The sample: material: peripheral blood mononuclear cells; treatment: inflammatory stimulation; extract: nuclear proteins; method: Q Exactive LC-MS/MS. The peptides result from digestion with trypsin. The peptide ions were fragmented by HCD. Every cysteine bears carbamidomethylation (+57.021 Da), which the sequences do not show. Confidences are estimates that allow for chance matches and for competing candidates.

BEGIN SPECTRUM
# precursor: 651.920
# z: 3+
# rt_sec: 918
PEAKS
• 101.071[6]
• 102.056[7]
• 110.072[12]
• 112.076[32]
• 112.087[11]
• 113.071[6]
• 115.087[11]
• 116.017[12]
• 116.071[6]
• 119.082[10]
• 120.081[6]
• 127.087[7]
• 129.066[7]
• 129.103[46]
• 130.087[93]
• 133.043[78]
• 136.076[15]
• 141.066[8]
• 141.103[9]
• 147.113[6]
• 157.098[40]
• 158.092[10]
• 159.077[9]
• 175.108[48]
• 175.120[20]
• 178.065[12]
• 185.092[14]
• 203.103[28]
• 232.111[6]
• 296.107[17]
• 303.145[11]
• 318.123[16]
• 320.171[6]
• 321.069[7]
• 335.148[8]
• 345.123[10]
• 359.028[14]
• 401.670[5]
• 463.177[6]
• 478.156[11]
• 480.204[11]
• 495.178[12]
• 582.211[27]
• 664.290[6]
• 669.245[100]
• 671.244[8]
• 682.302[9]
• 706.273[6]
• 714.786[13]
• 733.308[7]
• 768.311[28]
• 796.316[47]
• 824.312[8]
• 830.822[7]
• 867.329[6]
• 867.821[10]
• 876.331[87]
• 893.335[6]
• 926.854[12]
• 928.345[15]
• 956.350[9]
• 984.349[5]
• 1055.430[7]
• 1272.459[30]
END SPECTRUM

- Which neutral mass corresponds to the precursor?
  The expression (m/z − 1.00728) × 3 evaluates to 1952.738 Da.

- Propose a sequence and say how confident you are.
  TTCYRPSCCVSSCCR, confident

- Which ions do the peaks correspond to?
  - immonium R-NH3, 112.09
- immonium C(cam), 133.04
- immonium Y, 136.08
- y1-NH3, 158.09
- a2, 175.11
- y1, 175.12
- b2-H2O, 185.09
- b2, 203.10
- y2-NH3, 318.12
- internal YR, 320.17
- internal CC, 321.07
- y2, 335.15
- b3-H2O, 345.12
- y3-NH3, 478.16
- internal CYR, 480.20
- y3, 495.18
- y4, 582.21
- b5-H2O, 664.29
- y5, 669.25
- b5, 682.30
- y11-NH3 2+, 706.27
- y11 2+, 714.79
- y6, 768.31
- y12 2+, 796.32
- y13-H2O 2+, 867.33
- y13-NH3 2+, 867.82
- y13 2+, 876.33
- y14 2+, 926.85
- y7, 928.35
- y10, 1272.46

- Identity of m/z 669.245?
  Peak at m/z 669.245, assigned y5: the last 5 residues (SSCCR), charge 1+.

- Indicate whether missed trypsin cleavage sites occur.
  Missed sites: 0.

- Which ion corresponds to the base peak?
  m/z 669.245, ion y5, the last 5 residues (SSCCR), charge 1+.